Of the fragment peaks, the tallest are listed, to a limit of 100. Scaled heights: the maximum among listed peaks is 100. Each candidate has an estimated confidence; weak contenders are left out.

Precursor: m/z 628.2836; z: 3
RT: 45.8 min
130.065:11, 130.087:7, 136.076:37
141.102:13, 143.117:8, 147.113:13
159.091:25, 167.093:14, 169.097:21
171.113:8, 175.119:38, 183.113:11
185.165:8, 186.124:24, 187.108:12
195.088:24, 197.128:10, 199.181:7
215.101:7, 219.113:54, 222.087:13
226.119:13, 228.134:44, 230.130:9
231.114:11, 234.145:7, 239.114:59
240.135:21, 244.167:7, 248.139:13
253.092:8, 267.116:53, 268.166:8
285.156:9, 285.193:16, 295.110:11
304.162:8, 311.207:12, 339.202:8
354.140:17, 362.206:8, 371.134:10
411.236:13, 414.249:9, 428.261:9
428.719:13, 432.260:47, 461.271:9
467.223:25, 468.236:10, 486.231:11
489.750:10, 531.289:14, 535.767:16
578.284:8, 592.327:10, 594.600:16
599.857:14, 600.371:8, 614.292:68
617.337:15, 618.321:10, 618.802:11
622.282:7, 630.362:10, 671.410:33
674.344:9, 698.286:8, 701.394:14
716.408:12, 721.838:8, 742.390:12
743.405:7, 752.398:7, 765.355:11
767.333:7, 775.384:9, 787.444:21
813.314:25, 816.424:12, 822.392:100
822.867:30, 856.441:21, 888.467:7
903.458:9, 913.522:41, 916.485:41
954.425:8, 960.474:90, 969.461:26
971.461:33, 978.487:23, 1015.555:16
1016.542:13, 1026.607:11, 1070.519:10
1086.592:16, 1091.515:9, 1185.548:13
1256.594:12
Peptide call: THDSWADVDNKFYER
Probability: 99%
Modified residues: none; Chemical formula: C83H115N23O28; Calculated monoisotopic mass: 1881.8282 Da; Error: +0.4 ppm; Cleavages seen: 14 of 14; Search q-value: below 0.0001; Protein: Chitinase (A0A7M7QHC3); Measured neutral mass: 1881.829 Da; Order taken from the database: none
Assignments: 175.119: y1 | 304.162: y2 | 467.223: y3 | 614.292: y4 | 742.390: y5 | 856.441: y6 | 428.719: y6^2+ | 971.461: y7 | 486.231: y7^2+ | 1070.519: y8 | 535.767: y8^2+ | 1185.548: y9 | 1256.594: y10 | 721.838: y11^2+ | 765.355: y12^2+ | 822.867: y13^2+ | 594.600: y14^3+ | 239.114: b2 | 354.140: b3 | 698.286: b6 | 813.314: b7 | 954.425: y7-NH3 | 622.282: precursor-H2O^3+ | 136.076: immonium Y | 159.091: immonium W
Apparently also in the isolation window: APAVEAVNLTGGR (2+, m/z 627.84): 169.097: b2 | 240.135: b3 | 339.202: b4 | 617.337: y6 | 716.408: y7 | 752.398: b8 | 787.444: y8 | 916.485: y9 | 1015.555: y10 | 1086.592: y11

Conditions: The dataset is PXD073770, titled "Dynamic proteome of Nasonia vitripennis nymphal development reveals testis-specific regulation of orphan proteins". Source organism: Nasonia vitripennis. Protease used: trypsin. Acquisition was done on Q Exactive HF.